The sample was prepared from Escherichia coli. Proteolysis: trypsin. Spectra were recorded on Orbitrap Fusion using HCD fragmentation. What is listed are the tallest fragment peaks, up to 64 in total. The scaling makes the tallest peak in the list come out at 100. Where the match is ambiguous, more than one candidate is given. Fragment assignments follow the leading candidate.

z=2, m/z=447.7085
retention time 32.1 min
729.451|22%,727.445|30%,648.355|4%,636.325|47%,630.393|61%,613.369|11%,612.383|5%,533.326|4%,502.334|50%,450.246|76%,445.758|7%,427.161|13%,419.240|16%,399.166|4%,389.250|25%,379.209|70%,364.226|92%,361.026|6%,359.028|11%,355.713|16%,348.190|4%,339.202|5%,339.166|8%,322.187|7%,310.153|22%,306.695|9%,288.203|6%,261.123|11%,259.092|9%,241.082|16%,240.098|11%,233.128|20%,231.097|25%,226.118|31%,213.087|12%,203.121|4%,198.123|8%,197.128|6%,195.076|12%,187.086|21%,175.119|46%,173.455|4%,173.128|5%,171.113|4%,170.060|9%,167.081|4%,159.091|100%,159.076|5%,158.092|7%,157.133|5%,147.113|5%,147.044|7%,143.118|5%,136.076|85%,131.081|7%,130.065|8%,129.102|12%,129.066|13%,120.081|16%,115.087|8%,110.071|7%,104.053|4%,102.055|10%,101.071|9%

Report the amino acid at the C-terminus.
Arginine, R.

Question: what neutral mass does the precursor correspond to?
893.402 Da, the result of (m/z minus 1.00728) times 2.

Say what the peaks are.
175.119: y(1) +R
322.187: y(2) +F
379.209: y(3) +G
450.246: y(4) +A
636.325: y(5) +W
259.092: b(2) +EE
158.092: y(1)-NH3
310.153: y(5)-NH3 2+
241.082: b(2)-H2O
427.161: b(3)-H2O
102.055: a(1)
231.097: a(2)
120.081: immonium F
159.091: immonium W

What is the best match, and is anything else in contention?
EEWAGFR [near certain, 99%]

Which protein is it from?
Shikimate kinase 2 (aroL, P0A6E3), residues 52 to 58.

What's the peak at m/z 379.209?
The ion y(3) gives the peak at m/z 379.209; it corresponds to the last 3 residues (GFR), charge 1+.

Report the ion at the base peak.
Peak m/z 159.091 -> immonium W: the immonium ion of tryptophan.

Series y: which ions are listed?
y1, y2, y3, y4 and y5.